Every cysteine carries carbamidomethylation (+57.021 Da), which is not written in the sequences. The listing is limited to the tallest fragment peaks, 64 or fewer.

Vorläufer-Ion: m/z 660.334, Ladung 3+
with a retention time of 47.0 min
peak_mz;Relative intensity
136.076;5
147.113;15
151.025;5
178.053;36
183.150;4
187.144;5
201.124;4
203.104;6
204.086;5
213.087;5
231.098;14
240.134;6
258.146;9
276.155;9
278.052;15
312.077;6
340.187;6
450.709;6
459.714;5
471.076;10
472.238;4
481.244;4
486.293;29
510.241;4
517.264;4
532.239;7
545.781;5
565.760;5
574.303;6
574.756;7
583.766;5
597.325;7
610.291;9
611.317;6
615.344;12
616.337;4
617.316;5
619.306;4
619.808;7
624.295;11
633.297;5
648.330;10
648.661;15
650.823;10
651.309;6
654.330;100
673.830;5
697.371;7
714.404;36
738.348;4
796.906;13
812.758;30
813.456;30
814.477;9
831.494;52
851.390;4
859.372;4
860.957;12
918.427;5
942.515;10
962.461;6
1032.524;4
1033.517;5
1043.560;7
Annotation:
147.113,y(1) +K
276.155,y(2) +E
486.293,y(4) +PI
714.404,y(6) +VE
942.515,y(8) +EV
1043.560,y(9) +T
796.906,y(13)++
860.957,y(14)++ +K
574.303,y(14)+++
617.316,y(15)+++ +E
583.766,b(9)++
633.297,b(10)++ +V
258.146,y(2)-H2O
597.325,y(5)-H2O
697.371,y(6)-NH3
532.239,b(4)-H2O
918.427,b(7)-H2O
459.714,b(7)-H2O++
510.241,b(8)-H2O++
574.756,b(9)-H2O++
624.295,b(10)-H2O++
673.830,b(11)-H2O++
738.348,b(12)-H2O++
231.098,a(2)
654.330,prec-H2O+++
340.187,EPI internal
136.076,Y immonium
Putative peptide: EEKYEKETEVVEPIEK, probability 0.99
PTMs: none
Monoisotopic mass: 1977.9783 Da
Explained intensity: 49%
Bonds covered: 10 of 15
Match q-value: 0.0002
Protein match: Uncharacterized protein (WBGene00103107, A0A454XRW9)
Residues the ladder does not order: Y4-E7, V11-E12, P13-I14

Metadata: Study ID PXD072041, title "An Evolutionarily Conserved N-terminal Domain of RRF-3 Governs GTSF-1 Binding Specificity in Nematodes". Species in the dataset: Caenorhabditis briggsae and Pristionchus pacificus. Experimental condition: material: whole animals (gravid adults); genotype: wild type; treatment: IgG control (rabbit IgG); time: adult; extract: immunoprecipitation. Enzymatic digestion was performed using trypsin. Acquisition details: instrument Q Exactive Plus, fragmentation HCD.